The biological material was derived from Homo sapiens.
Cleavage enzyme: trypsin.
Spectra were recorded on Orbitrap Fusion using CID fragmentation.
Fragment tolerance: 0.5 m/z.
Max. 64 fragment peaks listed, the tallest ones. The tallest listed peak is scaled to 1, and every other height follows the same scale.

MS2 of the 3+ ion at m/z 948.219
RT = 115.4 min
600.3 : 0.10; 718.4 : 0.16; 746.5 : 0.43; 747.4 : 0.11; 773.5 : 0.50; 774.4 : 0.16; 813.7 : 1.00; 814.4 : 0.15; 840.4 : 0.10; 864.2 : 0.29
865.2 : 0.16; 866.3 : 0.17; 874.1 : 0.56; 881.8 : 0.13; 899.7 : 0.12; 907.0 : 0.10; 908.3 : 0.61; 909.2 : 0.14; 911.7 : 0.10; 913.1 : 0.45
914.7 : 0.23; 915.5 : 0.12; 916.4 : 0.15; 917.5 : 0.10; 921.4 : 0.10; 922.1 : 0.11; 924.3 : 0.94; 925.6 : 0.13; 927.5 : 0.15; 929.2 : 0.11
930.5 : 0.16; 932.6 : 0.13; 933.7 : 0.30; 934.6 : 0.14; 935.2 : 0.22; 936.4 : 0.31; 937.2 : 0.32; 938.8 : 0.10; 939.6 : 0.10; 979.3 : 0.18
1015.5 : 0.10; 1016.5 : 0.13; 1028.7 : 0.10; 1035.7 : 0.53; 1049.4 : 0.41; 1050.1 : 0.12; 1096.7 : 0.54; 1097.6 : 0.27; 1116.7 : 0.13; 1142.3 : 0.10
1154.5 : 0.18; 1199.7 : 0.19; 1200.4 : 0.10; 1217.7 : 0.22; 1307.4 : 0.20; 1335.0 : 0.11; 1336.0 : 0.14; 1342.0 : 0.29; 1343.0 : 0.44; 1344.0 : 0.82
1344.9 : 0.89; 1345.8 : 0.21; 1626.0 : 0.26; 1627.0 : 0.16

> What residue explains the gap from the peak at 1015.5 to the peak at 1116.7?
It works out to 101.2, which fits threonine (T) (residue mass 101.0).

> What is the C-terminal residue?
R, that is, arginine.

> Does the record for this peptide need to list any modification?
Yes. Present: a TMTpro tag on the N-terminus and a TMTpro tag on K12.

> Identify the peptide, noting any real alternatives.
  [TMTpro]-GSSPLPTATTPK[TMTpro]PLIPTEASIR | 0.99

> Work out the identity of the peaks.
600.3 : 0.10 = unassigned; 718.4 : 0.16 = unassigned; 746.5 : 0.43 = b(5); 747.4 : 0.11 = b(5) 13C; 773.5 : 0.50 = y(7); 774.4 : 0.16 = y(7) 13C; 813.7 : 1.00 = y(12)(2+); 814.4 : 0.15 = unassigned; 840.4 : 0.10 = unassigned; 864.2 : 0.29 = y(13)(2+)
865.2 : 0.16 = unassigned; 866.3 : 0.17 = unassigned; 874.1 : 0.56 = b(12)(2+); 881.8 : 0.13 = unassigned; 899.7 : 0.12 = unassigned; 907.0 : 0.10 = unassigned; 908.3 : 0.61 = unassigned; 909.2 : 0.14 = unassigned; 911.7 : 0.10 = unassigned; 913.1 : 0.45 = unassigned
914.7 : 0.23 = y(14)(2+); 915.5 : 0.12 = unassigned; 916.4 : 0.15 = unassigned; 917.5 : 0.10 = unassigned; 921.4 : 0.10 = unassigned; 922.1 : 0.11 = unassigned; 924.3 : 0.94 = unassigned; 925.6 : 0.13 = unassigned; 927.5 : 0.15 = unassigned; 929.2 : 0.11 = unassigned
930.5 : 0.16 = unassigned; 932.6 : 0.13 = unassigned; 933.7 : 0.30 = unassigned; 934.6 : 0.14 = unassigned; 935.2 : 0.22 = unassigned; 936.4 : 0.31 = unassigned; 937.2 : 0.32 = unassigned; 938.8 : 0.10 = unassigned; 939.6 : 0.10 = unassigned; 979.3 : 0.18 = b(14)(2+)
1015.5 : 0.10 = b(8); 1016.5 : 0.13 = unassigned; 1028.7 : 0.10 = unassigned; 1035.7 : 0.53 = b(15)(2+); 1049.4 : 0.41 = y(17)(2+); 1050.1 : 0.12 = unassigned; 1096.7 : 0.54 = y(10); 1097.6 : 0.27 = y(10) 13C; 1116.7 : 0.13 = b(9); 1142.3 : 0.10 = unassigned
1154.5 : 0.18 = y(19)(2+); 1199.7 : 0.19 = b(10)-H2O or b(18)(2+); 1200.4 : 0.10 = unassigned; 1217.7 : 0.22 = b(10); 1307.4 : 0.20 = unassigned; 1335.0 : 0.11 = b(21)(2+); 1336.0 : 0.14 = unassigned; 1342.0 : 0.29 = unassigned; 1343.0 : 0.44 = unassigned; 1344.0 : 0.82 = unassigned
1344.9 : 0.89 = unassigned; 1345.8 : 0.21 = unassigned; 1626.0 : 0.26 = y(12); 1627.0 : 0.16 = y(12) 13C

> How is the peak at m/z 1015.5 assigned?
The peak at m/z 1015.5 belongs to b(8), i.e. the first 8 residues (GSSPLPTA), charge 1+.

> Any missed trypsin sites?
It has none.

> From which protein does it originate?
Protein misato homolog 1 (MSTO1, Q9BUK6), residues 141 to 162.

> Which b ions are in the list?
b5, b8, b9, b10, b12, b14, b15 and b21.